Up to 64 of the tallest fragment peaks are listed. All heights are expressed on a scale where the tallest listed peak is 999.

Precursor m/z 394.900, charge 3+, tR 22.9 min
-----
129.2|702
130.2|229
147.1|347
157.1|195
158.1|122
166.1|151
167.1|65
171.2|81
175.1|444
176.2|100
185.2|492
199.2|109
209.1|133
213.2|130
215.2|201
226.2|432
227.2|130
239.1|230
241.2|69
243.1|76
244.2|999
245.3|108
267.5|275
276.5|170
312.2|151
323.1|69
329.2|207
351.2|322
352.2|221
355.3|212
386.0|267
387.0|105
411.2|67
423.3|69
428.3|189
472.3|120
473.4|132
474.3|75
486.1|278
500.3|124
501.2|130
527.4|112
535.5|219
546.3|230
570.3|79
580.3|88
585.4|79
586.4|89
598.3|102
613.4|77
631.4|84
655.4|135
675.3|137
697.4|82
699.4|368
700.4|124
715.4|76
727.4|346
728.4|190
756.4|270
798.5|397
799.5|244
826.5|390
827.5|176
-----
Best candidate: IVVRPSGTEPK
Confidence: confident
Alternative assignments: n/a
Modified residues: none | Formula: C52H91N15O16 | Monoisotopic mass: 1181.6768 Da | Intensity explained: 31% | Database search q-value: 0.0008 | Taxon: Mycolicibacterium smegmatis | Observed mass: 1181.678 Da
Fragment matches:
129.2,y1-18
147.1,y1
185.2,a2
213.2,b2
226.2,y2-18
244.2,y2
312.2,b3
355.3,b7^2 or y3-18
486.1,y9^2
535.5,y10^2
715.4,y7

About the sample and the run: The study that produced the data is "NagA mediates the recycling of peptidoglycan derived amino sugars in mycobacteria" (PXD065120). The biological source of the sample is Mycolicibacterium smegmatis. Sample details: material: whole cells; medium: Middlebrook 7H9; time: mid-exponential phase (OD600 0.8); genotype: wild type. The protease here was trypsin. Mass spectrometer: Orbitrap Fusion. Expect fragment mass errors of up to 0.5 m/z.